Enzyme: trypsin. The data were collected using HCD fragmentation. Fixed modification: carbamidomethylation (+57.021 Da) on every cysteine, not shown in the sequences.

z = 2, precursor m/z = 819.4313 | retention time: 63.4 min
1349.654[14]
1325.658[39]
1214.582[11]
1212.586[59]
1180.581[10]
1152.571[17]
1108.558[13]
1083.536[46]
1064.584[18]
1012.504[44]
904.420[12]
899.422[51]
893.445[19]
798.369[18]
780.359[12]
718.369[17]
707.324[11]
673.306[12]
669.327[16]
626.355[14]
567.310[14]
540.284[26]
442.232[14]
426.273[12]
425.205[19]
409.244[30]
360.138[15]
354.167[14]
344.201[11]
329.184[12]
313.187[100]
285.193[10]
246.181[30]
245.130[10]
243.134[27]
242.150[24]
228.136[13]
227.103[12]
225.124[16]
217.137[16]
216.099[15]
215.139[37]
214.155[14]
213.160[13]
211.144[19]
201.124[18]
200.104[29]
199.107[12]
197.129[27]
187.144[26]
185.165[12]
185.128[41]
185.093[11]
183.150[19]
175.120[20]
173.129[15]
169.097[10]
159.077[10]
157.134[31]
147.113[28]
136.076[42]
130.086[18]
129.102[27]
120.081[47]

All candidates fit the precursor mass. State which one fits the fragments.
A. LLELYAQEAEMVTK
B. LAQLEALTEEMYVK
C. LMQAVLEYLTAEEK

Which one? B, LAQLEALTEEMYVK.

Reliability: 99%
Fragment ions: y1 = 147.113, y2 = 246.181, y3 = 409.244, y4 = 540.284, y5 = 669.327, y6 = 798.369, y7 = 899.422, y8 = 1012.504, y9 = 1083.536, y10 = 1212.586, y11 = 1325.658, b2 = 185.128, b3 = 313.187, b4 = 426.273, b6 = 626.355, y1-H2O = 129.102, y1-NH3 = 130.086, y6-H2O = 780.359, a2 = 157.134, a3 = 285.193, int(LT-CO) = 187.144, int(LT-H2O) = 197.129, int(AQ) = 200.104, int(QL-CO) = 214.155, int(LT) = 215.139, int(LE-H2O) = 225.124, int(QL) = 242.150, int(LE) = 243.134, int(TEE) = 360.138, int(AQLE) = 442.232, Imm-Y = 136.076